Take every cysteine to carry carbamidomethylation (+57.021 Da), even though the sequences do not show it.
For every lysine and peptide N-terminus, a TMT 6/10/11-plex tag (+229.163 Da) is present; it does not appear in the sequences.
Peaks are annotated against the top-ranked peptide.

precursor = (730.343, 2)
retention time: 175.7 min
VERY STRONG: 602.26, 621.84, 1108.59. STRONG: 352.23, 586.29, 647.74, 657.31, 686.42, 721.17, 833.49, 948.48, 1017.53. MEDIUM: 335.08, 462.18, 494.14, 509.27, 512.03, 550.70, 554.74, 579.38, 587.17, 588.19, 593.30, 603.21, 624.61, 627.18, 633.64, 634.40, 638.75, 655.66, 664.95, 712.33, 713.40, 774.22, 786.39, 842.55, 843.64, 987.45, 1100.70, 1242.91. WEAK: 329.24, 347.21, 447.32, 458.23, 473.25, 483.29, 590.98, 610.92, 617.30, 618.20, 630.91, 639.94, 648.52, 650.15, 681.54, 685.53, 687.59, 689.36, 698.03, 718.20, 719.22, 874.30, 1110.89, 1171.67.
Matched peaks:
  329.24 b1
  352.23 y2
  458.23 b2
  494.14 y3-H2O
  512.03 y3
  627.18 y4
  686.42 b4
  687.59 b4 M+1
  721.17 parent-H2O(2+)
  774.22 y5
  833.49 b5
  948.48 b6
  1108.59 b7
Candidate peptides:
  VEEVFDCWF, 99%
Bonds covered: 6 of 8; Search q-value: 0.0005; Species: Paratrimastix pyriformis; Neutral mass: 1458.671 Da; Order taken from the database: E3-V4, W8-F9

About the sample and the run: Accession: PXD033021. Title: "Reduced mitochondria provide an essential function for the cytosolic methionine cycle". Organism: Paratrimastix pyriformis. The proteins underwent trypsin digestion. Which instrument and fragmentation? Orbitrap Fusion and CID. Fragment tolerance: 0.5 m/z.